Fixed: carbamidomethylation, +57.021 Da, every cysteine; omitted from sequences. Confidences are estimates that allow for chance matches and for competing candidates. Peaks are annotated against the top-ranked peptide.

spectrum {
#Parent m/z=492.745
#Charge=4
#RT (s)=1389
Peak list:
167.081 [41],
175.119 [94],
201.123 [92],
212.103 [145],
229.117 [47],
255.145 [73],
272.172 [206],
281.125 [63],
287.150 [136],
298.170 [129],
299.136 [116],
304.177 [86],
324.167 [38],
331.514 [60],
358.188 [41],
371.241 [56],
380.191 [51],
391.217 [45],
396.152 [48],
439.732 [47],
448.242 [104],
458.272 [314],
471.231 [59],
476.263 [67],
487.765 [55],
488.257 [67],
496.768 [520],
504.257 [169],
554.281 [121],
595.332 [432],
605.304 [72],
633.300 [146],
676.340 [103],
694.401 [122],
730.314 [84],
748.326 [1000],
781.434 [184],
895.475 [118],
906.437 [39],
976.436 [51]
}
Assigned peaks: 175.119 (y1); 201.123 (internal DI-CO); 212.103 (internal PN); 229.117 (internal DI); 255.145 (y2-NH3); 272.172 (y2); 281.125 (internal PNS-H2O); 287.150 (b2-NH3); 298.170 (y5++); 299.136 (internal PNS); 304.177 (b2); 324.167 (internal SVH); 331.514 (y9+++); 358.188 (b3-NH3); 371.241 (y3); 391.217 (y7++); 439.732 (y8-NH3++); 448.242 (y8++); 458.272 (y4); 476.263 (a4); 487.765 (y9-H2O++); 488.257 (y9-NH3++); 496.768 (y9++); 504.257 (b4); 554.281 (y10++); 595.332 (y5); 605.304 (a5); 633.300 (b5); 694.401 (y6); 730.314 (b6-H2O); 748.326 (b6); 781.434 (y7); 895.475 (y8); 976.436 (b8)
Proposed peptides: {"FRAEEDIDPNSVHSVPR": "99%"}
PTMs: none
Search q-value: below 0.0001
Source protein: Fibulin-2 (Fbln2, P37889)
Organism: Mus musculus
Precursor neutral mass: 1966.951 Da
Residues the ladder does not order: F1-R2, A3-E4

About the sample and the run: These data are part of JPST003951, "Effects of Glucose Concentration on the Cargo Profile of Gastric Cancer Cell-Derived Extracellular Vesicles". Taxon: Mus musculus. EVs isolated from conditioned media of GAN-KP cells; proteins analysed by LC-MS/MS on a Q Exactive and searched against SwissProt Mus musculus. Sample conditions: strain: GAN-KP gastric cancer cells; material: extracellular vesicles from conditioned medium. The enzyme used for digestion was trypsin. The measurements were made on Q Exactive.